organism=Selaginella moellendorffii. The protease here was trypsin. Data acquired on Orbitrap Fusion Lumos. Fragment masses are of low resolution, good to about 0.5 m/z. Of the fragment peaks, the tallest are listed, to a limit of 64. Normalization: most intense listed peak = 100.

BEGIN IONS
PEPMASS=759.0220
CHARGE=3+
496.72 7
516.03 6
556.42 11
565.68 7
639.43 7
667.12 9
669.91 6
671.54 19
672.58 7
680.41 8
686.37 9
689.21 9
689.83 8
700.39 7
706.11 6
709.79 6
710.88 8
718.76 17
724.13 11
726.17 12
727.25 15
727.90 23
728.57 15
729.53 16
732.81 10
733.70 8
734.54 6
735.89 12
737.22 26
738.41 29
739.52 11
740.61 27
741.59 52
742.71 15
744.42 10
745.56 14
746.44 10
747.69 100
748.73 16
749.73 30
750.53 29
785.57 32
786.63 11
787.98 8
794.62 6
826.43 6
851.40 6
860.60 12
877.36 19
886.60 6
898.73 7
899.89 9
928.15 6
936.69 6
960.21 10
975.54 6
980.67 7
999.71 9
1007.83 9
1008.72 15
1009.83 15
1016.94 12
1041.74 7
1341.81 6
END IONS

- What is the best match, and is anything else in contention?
  EEYTGRPANEETINDPTNPK
Conf.: 99%
Other candidates: none close

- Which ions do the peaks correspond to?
  - 556.42: y5+
- 671.54: y6+
- 672.58: y6+ 13C
- 680.41: b12-H2O++
- 686.37: y12++
- 737.22: b13-H2O++
- 785.57: y7+
- 786.63: y7+ 13C
- 860.60: b15++
- 877.36: y16++
- 886.60: b8-H2O+
- 898.73: y8+
- 999.71: y9+
- 1007.83: b18-H2O++
- 1016.94: b18++

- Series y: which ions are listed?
  y5, y6, y7, y8, y9, y12 and y16.

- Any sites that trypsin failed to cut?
  None.

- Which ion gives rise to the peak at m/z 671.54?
  Ion y6+ is the peak at m/z 671.54: the last 6 residues (DPTNPK), charge 1+.